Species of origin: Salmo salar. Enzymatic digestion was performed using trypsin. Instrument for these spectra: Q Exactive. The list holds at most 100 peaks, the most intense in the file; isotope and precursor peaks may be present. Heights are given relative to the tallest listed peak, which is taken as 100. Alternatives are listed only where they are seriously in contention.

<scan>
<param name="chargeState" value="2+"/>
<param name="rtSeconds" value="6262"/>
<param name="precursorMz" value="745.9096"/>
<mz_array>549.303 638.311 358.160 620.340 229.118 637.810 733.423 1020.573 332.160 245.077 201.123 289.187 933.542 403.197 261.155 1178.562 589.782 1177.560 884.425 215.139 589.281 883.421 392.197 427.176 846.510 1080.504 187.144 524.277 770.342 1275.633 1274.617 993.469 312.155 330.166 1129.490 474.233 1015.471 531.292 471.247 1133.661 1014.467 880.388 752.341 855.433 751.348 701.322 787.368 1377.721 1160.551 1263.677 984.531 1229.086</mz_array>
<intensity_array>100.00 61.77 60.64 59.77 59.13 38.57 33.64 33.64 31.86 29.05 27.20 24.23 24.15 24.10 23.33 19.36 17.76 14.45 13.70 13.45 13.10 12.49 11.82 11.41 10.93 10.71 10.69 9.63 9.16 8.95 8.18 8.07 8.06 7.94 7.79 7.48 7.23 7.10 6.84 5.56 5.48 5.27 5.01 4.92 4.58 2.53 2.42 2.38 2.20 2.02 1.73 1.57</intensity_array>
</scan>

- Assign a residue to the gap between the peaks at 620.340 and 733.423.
  The gap equals 113.083 and corresponds to leucine or isoleucine (L/I), which has a residue mass of 113.084.

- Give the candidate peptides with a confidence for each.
  IDELSSLIAPYAAK
Certainty: almost certain

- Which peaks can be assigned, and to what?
  549.303 = y5 | 358.160 = b3 | 620.340 = y6 | 229.118 = b2 | 733.423 = y7 | 1020.573 = y10 | 332.160 = APY internal | 245.077 = DE internal | 201.123 = a2 | 289.187 = y3 | 933.542 = y9 | 403.197 = APYA internal | 846.510 = y8 | 330.166 = a3 | 471.247 = b4 | 1133.661 = y11 | 1377.721 = y13

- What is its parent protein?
  Apolipoprotein Eb (LOC106605689, A0A1S3RXT3), residues 286 to 299; the same sequence is also encoded elsewhere (other genes: 1).

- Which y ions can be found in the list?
  y3, y5, y6, y7, y8, y9, y10, y11 and y13.